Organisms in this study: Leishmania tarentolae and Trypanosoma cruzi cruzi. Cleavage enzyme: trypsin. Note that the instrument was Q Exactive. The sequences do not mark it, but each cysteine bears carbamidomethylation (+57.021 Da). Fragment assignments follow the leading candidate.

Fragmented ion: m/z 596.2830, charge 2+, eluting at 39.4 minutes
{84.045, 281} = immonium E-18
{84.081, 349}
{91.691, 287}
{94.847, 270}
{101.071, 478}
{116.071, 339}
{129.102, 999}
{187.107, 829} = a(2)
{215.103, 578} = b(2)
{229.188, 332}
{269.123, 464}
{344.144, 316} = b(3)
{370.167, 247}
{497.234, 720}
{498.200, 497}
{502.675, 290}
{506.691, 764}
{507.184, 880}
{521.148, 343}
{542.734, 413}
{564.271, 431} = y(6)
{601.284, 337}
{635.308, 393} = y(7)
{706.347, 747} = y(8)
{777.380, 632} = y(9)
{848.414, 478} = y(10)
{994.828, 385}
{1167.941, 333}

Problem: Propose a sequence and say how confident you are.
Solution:
  DVEAAAASGSARS [99%]